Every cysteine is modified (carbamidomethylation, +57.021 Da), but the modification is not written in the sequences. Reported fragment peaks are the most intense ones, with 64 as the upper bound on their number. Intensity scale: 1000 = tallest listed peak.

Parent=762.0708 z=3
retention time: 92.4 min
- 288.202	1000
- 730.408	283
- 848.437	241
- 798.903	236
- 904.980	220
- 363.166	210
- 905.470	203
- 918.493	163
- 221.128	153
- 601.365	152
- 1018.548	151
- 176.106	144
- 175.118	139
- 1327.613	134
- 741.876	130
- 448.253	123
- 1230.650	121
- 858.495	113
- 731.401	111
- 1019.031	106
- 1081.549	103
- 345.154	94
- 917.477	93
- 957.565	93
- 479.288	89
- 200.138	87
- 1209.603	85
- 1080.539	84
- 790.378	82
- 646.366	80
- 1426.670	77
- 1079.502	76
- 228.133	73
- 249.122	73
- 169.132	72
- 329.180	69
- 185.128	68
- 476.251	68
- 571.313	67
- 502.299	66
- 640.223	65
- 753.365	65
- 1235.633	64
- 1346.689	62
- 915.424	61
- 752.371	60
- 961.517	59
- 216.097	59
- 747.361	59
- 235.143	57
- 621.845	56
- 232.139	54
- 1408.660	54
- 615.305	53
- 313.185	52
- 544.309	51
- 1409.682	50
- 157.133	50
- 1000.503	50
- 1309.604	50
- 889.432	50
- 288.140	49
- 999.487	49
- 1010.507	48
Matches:
* FTNLLVNHDGTDVKEVVDLR (99%)
Chemical formula: C100H162N28O33
Error: +2.0 ppm
Protein: Uncharacterized protein (BATR1942_03655, A0ABM5LV06)
Taxon: Bacillus atrophaeus
Neutral mass: 2283.191 Da
Order taken from the database: F1-T2, H8-D9, G10-D12, V17-D18
Fragment matches: 175.118 y1+; 200.138 internal-NL-CO; 216.097 internal-TN; 221.128 a2+; 228.133 internal-NL; 249.122 b2+; 288.202 y2+; 329.180 internal-TNL; 345.154 b3-H2O+; 363.166 b3+; 448.253 a4+; 476.251 b4+; 479.288 y8++; 502.299 y4+; 571.313 b5-H2O+; 601.365 y5+; 730.408 y6+; 741.876 y13++; 790.378 y14-NH3++; 798.903 y14++; 848.437 y15++; 858.495 y7+; 904.980 y16++; 957.565 y8+; 961.517 y17++; 1018.548 y18++; 1230.650 y11+; 1309.604 b12-H2O+; 1327.613 b12+; 1408.660 b13-H2O+; 1409.682 b13-NH3+; 1426.670 b13+

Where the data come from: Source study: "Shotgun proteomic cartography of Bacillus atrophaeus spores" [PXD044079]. The sample derives from Bacillus atrophaeus ATCC 9372. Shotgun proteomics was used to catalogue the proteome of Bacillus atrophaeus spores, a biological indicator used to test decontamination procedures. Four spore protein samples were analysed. Sample details: strain: ATCC 9372; material: spores; extract: SDS-PAGE single band, trypsin digest. Proteolysis: trypsin. Acquired on Q Exactive HF.